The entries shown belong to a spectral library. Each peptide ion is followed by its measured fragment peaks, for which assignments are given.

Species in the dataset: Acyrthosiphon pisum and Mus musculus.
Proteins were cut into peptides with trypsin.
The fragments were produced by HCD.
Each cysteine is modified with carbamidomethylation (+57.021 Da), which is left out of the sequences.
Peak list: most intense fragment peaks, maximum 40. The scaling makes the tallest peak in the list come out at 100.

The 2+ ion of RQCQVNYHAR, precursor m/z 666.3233
110.071 | 50.1 [Imm-H]
112.087 | 7.6 [Imm-R-NH3]
136.076 | 12.2 [Imm-Y]
157.108 | 12.0 [y1-H2O]
158.092 | 6.2 [y1-NH3]
175.119 | 37.2 [y1]
178.053 | 8.1
240.146 | 5.8
246.156 | 6.1 [y2]
366.189 | 7.5 [y3-NH3]
521.237 | 6.3
529.751 | 6.7
543.748 | 7.9 [b8++]
573.255 | 4.8 [b4]
575.219 | 6.7
579.267 | 6.2 [b9++]
601.240 | 7.2
602.242 | 100.0
636.307 | 6.8
644.331 | 4.7 [a5]
649.295 | 10.9
657.809 | 96.5 [precursor-NH3++]
660.321 | 7.5 [y5]
672.325 | 6.7 [b5]
759.388 | 5.5 [y6]
769.339 | 8.8 [b6-NH3]
786.367 | 20.9 [b6]
887.447 | 6.5 [y7]
904.410 | 10.2
921.436 | 24.0 [a7]
932.403 | 10.5 [b7-NH3]
949.430 | 32.8 [b7]
1047.479 | 14.9 [y8]
1058.496 | 4.7 [a8]
1086.490 | 8.5 [b8]
1129.532 | 13.0 [a9]
1157.527 | 8.8 [b9]
1158.514 | 7.5 [y9-NH3]
1175.538 | 21.8 [y9]
1272.592 | 7.3
Confidence: very strong, 99%

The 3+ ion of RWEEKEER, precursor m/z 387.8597
110.071 | 9.5
112.087 | 14.7 [Imm-R-NH3]
115.087 | 7.2
116.071 | 6.8
129.102 | 100.0
130.065 | 23.9
157.108 | 12.9 [y1-H2O]
158.092 | 14.4 [y1-NH3]
175.119 | 50.2 [y1]
178.053 | 6.5
195.113 | 5.9
210.025 | 8.0
240.134 | 16.6
272.640 | 10.6 [y4-NH3++]
286.152 | 6.3 [y2-H2O]
298.166 | 17.2
304.161 | 59.5 [y2]
315.192 | 14.9 [a2]
326.161 | 7.0 [b2-NH3]
336.669 | 11.1 [y5-H2O++]
343.187 | 26.4 [b2]
381.856 | 10.4 [precursor-H2O+++]
398.167 | 6.3
415.193 | 24.0 [y3-H2O]
427.209 | 8.4
433.204 | 96.8 [y3]
443.188 | 7.6
444.235 | 39.4 [a3]
454.220 | 5.9 [b3-H2O]
455.203 | 9.8 [b3-NH3]
472.230 | 60.8 [b3]
544.272 | 7.2 [y4-NH3]
556.249 | 6.3
561.299 | 28.8 [y4]
573.278 | 42.0 [a4]
583.262 | 6.0 [b4-H2O]
601.272 | 31.1 [b4]
618.299 | 13.2
690.341 | 10.4 [y5]
729.366 | 6.0 [b5]
Confidence: very strong, 99%

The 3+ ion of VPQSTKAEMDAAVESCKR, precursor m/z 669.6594
110.071 | 13.8
115.087 | 14.2
126.128 | 7.5
127.125 | 8.3
128.134 | 11.1
129.102 | 30.1
129.132 | 11.8
134.148 | 7.0
160.043 | 7.2
169.134 | 13.9 [a2]
175.119 | 28.7 [y1]
178.053 | 44.5
197.129 | 8.2 [b2]
198.124 | 8.8 [PQ-CO internal]
210.025 | 28.2
226.119 | 21.4 [PQ internal]
331.158 | 9.8 [y5-H2O++]
389.697 | 12.7 [y6++]
425.216 | 7.0 [y7++]
463.245 | 8.1 [y3]
494.724 | 12.7
530.242 | 14.5
550.277 | 47.5 [y4]
636.637 | 13.1 [y17+++]
661.309 | 8.9 [y5-H2O]
679.319 | 100.0 [y5]
742.372 | 8.1
747.856 | 7.0 [y13++]
778.387 | 77.8 [y6]
841.895 | 16.5 [y15++]
849.424 | 52.0 [y7]
897.414 | 13.5 [y16-NH3++]
905.925 | 7.6 [y16++]
920.462 | 36.8 [y8]
954.451 | 8.6 [y17++]
1035.489 | 26.5 [y9]
1130.516 | 7.8
1166.529 | 19.1 [y10]
1295.572 | 14.9 [y11]
1366.609 | 22.9 [y12]
Confidence: very strong, 99%

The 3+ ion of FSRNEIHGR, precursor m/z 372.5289
110.071 | 30.4 [Imm-H]
112.087 | 3.2 [Imm-R-NH3]
115.021 | 4.3
120.081 | 62.7 [Imm-F]
123.989 | 3.8
127.021 | 6.0
144.048 | 100.0
158.092 | 4.1 [y1-NH3]
160.043 | 9.8
162.058 | 9.2
173.128 | 7.1
175.119 | 16.4 [y1]
176.020 | 4.4
178.053 | 28.2
185.103 | 17.0 [y3++]
192.015 | 6.4
194.030 | 23.1
195.088 | 3.4 [HG internal]
210.025 | 50.5
232.140 | 19.0 [y2]
250.520 | 3.6
272.172 | 3.4
285.010 | 3.2
303.654 | 4.2
337.071 | 5.3
338.055 | 5.5
352.173 | 5.0 [y3-NH3]
355.068 | 3.9
369.200 | 29.3 [y3]
391.209 | 3.2 [b3]
459.231 | 5.9
476.242 | 3.0 [y8-NH3++]
482.284 | 4.2 [y4]
484.755 | 17.7 [y8++]
487.226 | 7.0 [SRNE internal]
505.252 | 6.8 [b4]
544.320 | 6.6
606.299 | 20.0 [a5]
634.294 | 22.2 [b5]
725.369 | 4.0 [y6]
Confidence: very strong, 99%

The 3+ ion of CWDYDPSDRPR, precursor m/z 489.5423
110.071 | 7.6
112.087 | 4.0 [Imm-R-NH3]
116.016 | 3.9
127.125 | 3.8
128.134 | 6.1
129.131 | 6.1
130.065 | 9.6
130.141 | 10.1
131.138 | 21.3
132.081 | 12.5
133.043 | 16.2 [a1]
134.148 | 5.5
136.076 | 9.5 [Imm-Y]
159.092 | 9.3 [Imm-W]
175.119 | 16.7 [y1]
183.092 | 4.2
188.049 | 6.0
214.640 | 17.1 [y3++]
245.124 | 5.8
251.103 | 13.4 [DY-CO internal]
272.172 | 9.1 [y2]
279.098 | 3.6 [DY internal]
302.096 | 3.6
319.122 | 25.2 [a2]
355.191 | 5.6 [y6-H2O++]
355.682 | 10.3 [y6-NH3++]
364.196 | 100.0 [y6++]
428.273 | 6.4 [y3]
462.144 | 3.4 [b3]
471.311 | 5.2
472.295 | 4.7
503.241 | 10.5 [y8++]
560.754 | 13.6 [y9++]
571.282 | 5.9
613.305 | 11.9 [y5-NH3]
630.332 | 4.4 [y5]
695.259 | 3.6
710.358 | 12.4 [y6-NH3]
727.384 | 9.0 [y6]
819.480 | 6.2
Confidence: very strong, 99%

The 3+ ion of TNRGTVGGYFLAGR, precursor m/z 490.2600
110.071 | 29.0
120.081 | 95.8 [Imm-F]
128.134 | 9.5
129.132 | 10.8
136.076 | 100.0 [Imm-Y]
158.092 | 15.3 [y1-NH3]
160.043 | 12.3
175.119 | 23.2 [y1]
176.020 | 7.0
178.053 | 8.0
193.097 | 9.0
210.025 | 7.6
215.114 | 12.3 [b4++]
232.140 | 13.0 [y2]
233.165 | 14.0 [FL-CO internal]
261.160 | 6.9 [FL internal]
262.057 | 39.7
283.144 | 6.2
286.151 | 11.6 [y3-NH3]
303.178 | 60.8 [y3]
416.262 | 73.0 [y4]
434.257 | 7.2
502.273 | 7.7 [a5]
512.258 | 6.1 [b5-H2O]
530.268 | 14.3 [b5]
548.344 | 6.3
563.330 | 68.6 [y5]
601.342 | 14.4 [a6]
629.336 | 8.6 [b6]
686.358 | 9.2 [b7]
702.419 | 10.7
715.385 | 22.2 [a8]
726.395 | 7.9 [y6]
743.379 | 56.2 [b8]
783.415 | 7.8 [y7]
840.436 | 20.2 [y8]
878.448 | 52.6 [a9]
906.443 | 27.3 [b9]
1025.517 | 16.4 [a10]
1053.511 | 6.5 [b10]
Confidence: very strong, 99%